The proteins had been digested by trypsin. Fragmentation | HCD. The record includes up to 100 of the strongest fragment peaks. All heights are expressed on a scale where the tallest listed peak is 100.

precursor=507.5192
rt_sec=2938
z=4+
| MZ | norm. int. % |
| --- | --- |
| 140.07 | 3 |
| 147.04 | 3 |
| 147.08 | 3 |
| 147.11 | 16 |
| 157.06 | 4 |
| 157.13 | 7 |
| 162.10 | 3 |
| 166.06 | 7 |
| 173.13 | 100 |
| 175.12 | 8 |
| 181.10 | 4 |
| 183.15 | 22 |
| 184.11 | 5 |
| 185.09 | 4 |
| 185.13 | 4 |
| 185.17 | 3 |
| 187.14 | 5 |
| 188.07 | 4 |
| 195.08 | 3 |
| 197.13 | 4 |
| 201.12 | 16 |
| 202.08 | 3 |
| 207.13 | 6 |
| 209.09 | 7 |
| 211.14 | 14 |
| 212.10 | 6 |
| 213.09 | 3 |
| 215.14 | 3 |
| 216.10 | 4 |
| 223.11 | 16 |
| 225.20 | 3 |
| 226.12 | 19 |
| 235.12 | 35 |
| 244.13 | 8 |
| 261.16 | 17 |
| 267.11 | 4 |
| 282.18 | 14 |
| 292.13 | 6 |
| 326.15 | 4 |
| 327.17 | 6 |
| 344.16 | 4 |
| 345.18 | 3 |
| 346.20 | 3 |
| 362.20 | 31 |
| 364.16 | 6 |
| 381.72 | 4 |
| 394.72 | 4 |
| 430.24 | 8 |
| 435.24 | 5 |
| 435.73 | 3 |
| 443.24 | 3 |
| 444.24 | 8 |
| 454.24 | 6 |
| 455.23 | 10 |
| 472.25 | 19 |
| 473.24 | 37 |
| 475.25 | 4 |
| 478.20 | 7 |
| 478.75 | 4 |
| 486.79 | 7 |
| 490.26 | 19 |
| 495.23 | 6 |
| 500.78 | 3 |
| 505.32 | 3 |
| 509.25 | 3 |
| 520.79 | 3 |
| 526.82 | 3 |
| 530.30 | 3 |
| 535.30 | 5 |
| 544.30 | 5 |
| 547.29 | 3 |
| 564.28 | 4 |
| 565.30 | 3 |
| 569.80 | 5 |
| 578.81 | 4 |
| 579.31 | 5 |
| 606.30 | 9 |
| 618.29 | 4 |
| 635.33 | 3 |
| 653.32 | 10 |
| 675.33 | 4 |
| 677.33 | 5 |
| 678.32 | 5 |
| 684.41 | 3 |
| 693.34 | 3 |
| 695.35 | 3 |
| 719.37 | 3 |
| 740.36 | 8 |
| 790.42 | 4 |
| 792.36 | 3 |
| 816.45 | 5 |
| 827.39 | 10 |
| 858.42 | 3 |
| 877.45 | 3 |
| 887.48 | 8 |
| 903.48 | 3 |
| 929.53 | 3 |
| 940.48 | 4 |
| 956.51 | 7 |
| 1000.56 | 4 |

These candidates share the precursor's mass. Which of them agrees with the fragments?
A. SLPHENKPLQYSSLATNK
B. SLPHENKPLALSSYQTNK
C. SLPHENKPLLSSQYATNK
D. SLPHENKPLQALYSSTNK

SLPHENKPLALSSYQTNK, labeled B. Matching the b and y ions to the spectrum gives 8 for A, 14 for B, 8 for C and 8 for D.

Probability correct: 99%
Fragment assignments: 147.11 y1 | 261.16 y2 | 362.20 y3 | 490.26 y4 | 653.32 y5 | 327.17 y5^2+ | 740.36 y6 | 827.39 y7 | 940.48 y8 | 201.12 b2 | 435.24 b4 | 564.28 b5 | 678.32 b6 | 544.30 b10^2+ | 244.13 y2-17 | 345.18 y3-17 | 472.25 y4-18 | 473.24 y4-17 | 443.24 b8-18^2+ | 535.30 b10-18^2+ | 173.13 a2 | 157.13 internal LA-28 | 183.15 internal LP-28 | 185.13 internal LA | 207.13 internal PH-28 | 211.14 internal LP | 216.10 internal TN | 235.12 internal PH | 267.11 internal HE | 282.18 internal PLA | 292.13 internal YQ | 326.15 internal QTN-18 | 344.16 internal QTN | 364.16 internal PHE | 478.20 internal PHEN | 509.25 internal HENK | 606.30 internal PHENK